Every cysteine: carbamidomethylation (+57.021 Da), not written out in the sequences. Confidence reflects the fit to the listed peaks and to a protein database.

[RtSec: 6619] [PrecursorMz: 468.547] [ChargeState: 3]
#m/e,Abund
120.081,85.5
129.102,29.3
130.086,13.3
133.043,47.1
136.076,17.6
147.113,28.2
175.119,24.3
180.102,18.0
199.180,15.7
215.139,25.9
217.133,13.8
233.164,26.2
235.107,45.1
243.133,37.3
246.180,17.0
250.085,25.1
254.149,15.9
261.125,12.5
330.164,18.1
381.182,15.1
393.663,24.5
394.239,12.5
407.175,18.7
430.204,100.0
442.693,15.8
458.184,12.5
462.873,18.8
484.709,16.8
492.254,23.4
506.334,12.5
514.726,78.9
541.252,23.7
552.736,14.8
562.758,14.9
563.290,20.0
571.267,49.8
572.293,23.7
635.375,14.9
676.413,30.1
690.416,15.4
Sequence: DFILEGQAGYPR plus a calcium ion in place of two protons (+37.947 Da), site not determined (0.90)
Precursor neutral mass: 1402.619 Da
Labelled peaks:
175.119 → y1
492.254 → y4
563.290 → y5
458.184 → y8^2
514.726 → y9^2
571.267 → y10^2
381.182 → y10^3
430.204 → y11^3
562.758 → y10-17^2
235.107 → a2
462.873 → p-17^3
120.081 → imm. F
136.076 → imm. Y

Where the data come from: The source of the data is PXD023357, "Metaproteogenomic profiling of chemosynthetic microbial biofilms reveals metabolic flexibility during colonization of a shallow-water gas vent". Protease for the digest: trypsin.